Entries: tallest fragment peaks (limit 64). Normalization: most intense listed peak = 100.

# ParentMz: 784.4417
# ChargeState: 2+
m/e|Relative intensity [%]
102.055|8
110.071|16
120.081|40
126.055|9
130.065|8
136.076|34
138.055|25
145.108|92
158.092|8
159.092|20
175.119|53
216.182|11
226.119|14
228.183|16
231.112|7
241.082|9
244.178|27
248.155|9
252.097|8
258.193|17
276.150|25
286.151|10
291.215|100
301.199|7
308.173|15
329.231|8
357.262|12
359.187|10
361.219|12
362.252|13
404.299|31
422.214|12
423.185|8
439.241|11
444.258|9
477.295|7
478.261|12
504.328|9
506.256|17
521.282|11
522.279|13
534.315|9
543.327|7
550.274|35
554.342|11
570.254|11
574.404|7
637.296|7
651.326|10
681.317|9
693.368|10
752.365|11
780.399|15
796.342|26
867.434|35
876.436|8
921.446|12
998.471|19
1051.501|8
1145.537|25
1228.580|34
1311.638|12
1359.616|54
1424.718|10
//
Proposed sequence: [+144.1021]-VFASEMNAGIIK[+144.1021]
Certainty: 0.90
Modifications: an iTRAQ 4-plex tag on the N-terminus and an iTRAQ 4-plex tag on K12
Chemical formula: C65[13C]6H118N16[15N]2O19S
Precursor mass error: +0.3 ppm
Matched intensity: 28%
Bonds covered: 5 of 11
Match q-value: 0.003
Protein: Leucine--tRNA ligase, cytoplasmic (Lars1, Q8BMJ2)
Protein positions: 798-809
Organism: Mus musculus
Observed mass: 1566.869 Da
Stretches of unproven order: F2-A8
What each peak is: 102.055 -> immonium E, 120.081 -> immonium F, 145.108 -> intact tag, 216.182 -> a1, 244.178 -> b1, 291.215 -> y1, 404.299 -> y2, 574.404 -> y4, 1051.501 -> b9

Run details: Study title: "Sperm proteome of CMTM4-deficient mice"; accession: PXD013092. In terms of species, the sample is from Mus musculus. The digestion used trypsin. MS/MS acquired on Q Exactive.